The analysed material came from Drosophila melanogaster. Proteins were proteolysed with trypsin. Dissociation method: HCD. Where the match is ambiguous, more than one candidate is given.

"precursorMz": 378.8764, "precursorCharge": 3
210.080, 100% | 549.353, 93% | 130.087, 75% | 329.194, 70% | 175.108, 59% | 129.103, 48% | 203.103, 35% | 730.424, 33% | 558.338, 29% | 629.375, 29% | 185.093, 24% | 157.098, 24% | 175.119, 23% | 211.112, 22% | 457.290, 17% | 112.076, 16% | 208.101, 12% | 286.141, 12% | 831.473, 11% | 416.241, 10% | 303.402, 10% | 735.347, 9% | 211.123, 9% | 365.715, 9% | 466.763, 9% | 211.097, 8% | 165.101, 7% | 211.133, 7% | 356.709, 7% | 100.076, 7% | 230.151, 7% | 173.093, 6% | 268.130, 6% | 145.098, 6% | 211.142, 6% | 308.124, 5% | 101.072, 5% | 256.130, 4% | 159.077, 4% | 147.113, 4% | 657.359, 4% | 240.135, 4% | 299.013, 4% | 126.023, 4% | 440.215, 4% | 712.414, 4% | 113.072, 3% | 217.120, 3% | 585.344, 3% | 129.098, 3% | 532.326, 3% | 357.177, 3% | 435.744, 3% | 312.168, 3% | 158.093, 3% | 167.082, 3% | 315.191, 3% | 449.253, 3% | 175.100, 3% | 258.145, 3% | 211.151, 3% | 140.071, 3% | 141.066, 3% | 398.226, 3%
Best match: TTTTTATKPGR
Estimated probability: 99%
Mods: none | Formula: C46H83N15O18 | Calculated mass: 1133.6041 Da | Error: +2.9 ppm | Matched intensity: 44% | Bonds covered: 8 of 10 | Protein's organism: Drosophila melanogaster | Order taken from the database: P9-G10
Annotation:
* 329.19 = y3
* 175.11 = a2
* 203.10 = b2
* 730.42 = y7
* 558.34 = y5
* 629.38 = y6
* 185.09 = b2-H2O
* 175.12 = y1
* 457.29 = y4
* 286.14 = b3-H2O
* 831.47 = y8
* 416.24 = y8²⁺
* 365.72 = y7²⁺
* 466.76 = y9²⁺
* 165.10 = y3²⁺
* 356.71 = y7-H2O²⁺
* 230.15 = int. TK
* 173.09 = int. TA
* 145.10 = int. TA-CO
* 712.41 = y7-H2O
* 312.17 = y3-NH3
* 158.09 = y1-NH3
* 315.19 = y6²⁺